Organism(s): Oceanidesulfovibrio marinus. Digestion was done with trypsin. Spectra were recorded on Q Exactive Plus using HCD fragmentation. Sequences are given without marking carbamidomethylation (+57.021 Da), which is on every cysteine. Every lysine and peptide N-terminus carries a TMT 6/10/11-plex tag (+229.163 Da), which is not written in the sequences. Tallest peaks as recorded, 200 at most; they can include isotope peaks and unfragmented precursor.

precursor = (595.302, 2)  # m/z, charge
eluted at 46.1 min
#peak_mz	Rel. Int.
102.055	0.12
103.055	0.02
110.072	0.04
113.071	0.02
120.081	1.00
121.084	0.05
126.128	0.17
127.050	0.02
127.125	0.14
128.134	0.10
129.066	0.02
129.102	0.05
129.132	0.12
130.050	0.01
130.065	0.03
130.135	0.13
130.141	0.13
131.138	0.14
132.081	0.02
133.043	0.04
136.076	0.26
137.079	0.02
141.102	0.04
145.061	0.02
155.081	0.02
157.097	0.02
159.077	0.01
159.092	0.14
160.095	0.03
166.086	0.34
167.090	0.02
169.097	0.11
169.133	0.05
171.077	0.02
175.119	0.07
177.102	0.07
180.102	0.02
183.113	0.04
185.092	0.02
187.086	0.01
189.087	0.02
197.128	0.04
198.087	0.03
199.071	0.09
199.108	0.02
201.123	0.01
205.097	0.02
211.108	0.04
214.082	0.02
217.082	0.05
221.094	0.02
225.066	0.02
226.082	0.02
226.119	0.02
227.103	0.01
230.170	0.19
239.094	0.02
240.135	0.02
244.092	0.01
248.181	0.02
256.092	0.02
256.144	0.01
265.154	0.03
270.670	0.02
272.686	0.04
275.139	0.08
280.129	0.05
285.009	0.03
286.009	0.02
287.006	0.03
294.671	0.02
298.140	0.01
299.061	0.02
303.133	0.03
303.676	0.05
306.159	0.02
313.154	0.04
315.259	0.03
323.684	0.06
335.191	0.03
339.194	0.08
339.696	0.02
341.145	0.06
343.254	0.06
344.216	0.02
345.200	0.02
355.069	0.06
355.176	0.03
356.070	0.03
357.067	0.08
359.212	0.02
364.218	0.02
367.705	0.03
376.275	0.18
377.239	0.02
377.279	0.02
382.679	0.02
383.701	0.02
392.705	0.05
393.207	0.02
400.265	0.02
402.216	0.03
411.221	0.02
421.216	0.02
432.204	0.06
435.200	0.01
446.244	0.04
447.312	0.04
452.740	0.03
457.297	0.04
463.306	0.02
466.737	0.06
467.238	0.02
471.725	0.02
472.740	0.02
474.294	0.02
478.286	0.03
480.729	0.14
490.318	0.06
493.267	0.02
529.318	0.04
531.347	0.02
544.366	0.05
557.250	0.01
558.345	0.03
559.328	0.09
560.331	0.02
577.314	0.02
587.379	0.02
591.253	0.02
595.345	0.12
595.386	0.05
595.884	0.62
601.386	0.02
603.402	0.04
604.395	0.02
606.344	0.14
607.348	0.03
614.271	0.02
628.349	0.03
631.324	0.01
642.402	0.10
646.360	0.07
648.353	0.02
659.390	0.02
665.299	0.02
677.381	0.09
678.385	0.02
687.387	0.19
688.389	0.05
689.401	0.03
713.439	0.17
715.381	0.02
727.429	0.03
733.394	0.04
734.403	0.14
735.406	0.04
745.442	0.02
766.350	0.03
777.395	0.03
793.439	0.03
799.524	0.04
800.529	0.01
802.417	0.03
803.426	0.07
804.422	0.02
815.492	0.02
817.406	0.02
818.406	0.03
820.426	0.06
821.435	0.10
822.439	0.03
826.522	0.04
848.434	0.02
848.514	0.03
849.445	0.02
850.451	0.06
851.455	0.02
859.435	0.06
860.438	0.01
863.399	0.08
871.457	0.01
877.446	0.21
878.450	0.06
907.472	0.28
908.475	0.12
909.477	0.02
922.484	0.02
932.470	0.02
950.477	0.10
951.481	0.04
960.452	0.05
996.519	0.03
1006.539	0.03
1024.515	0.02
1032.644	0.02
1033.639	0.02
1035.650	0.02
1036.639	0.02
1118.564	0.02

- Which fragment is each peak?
  120.081 -> imm. F | 166.086 -> y1 | 877.446 -> b7 | 230.170 -> whole tag | 126.128 -> tag reporter | 127.125 -> tag reporter | 131.138 -> tag reporter | 130.141 -> tag reporter | 130.135 -> tag reporter | 129.132 -> tag reporter | 128.134 -> tag reporter | 559.328 -> b3 | 646.360 -> b4 | 859.435 -> b7-H2O | 878.450 -> b7 13C | 820.426 -> b6 | 121.084 -> imm. F 13C | 313.154 -> y2 | 733.394 -> b5 | 446.244 -> b2 | 996.519 -> a8 | 628.349 -> b4-H2O | 802.417 -> b6-H2O | 345.200 -> b1 | 167.090 -> y1 13C | 715.381 -> b5-H2O | 1024.515 -> b8 | 560.331 -> b3 13C | 860.438 -> b7-H2O 13C

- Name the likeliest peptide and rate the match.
  - DTLSSSGFF	99%

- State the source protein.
  Uncharacterized protein (E8L03_00325, A0ABX6NA38), residues 418 to 426 (other genes whose proteins hold it: 1).